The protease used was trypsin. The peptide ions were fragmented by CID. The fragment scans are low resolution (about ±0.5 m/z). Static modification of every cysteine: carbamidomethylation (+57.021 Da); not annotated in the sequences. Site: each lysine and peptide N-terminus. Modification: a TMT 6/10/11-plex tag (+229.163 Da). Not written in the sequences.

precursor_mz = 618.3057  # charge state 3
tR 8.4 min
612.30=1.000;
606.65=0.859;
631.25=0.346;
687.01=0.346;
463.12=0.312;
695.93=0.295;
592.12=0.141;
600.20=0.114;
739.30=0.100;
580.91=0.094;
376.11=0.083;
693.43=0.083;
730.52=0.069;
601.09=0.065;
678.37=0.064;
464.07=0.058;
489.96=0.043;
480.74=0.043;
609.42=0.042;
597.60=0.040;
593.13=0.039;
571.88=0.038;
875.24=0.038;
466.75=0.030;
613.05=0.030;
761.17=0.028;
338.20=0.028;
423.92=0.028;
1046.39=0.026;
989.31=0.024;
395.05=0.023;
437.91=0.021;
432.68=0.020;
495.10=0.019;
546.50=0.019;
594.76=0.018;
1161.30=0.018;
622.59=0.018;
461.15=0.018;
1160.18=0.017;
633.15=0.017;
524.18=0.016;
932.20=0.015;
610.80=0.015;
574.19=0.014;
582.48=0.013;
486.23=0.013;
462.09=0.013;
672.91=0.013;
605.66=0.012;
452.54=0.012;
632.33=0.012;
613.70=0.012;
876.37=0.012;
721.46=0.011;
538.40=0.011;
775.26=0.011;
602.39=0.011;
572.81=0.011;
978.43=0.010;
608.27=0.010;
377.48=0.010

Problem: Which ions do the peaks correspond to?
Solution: 612.30 (prec-H2O+++); 631.25 (b(11)++); 687.01 (b(12)-H2O++); 463.12 (y(2)); 695.93 (b(12)++); 592.12 (y(3)); 739.30 (b(13)++); 580.91 (b(10)++); 376.11 (y(1)); 693.43 (y(4)); 464.07 (y(2) 13C); 480.74 (y(8)-H2O++); 593.13 (y(3) 13C); 875.24 (b(6)); 466.75 (b(7)++); 761.17 (b(5)); 1046.39 (b(9)); 989.31 (b(8)); 876.37 (b(6) 13C)

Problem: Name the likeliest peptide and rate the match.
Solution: SSDNQNGGGNTESK
Match confidence: 99%

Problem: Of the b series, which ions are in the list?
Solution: b5, b6, b7, b8, b9, b10, b11, b12 and b13.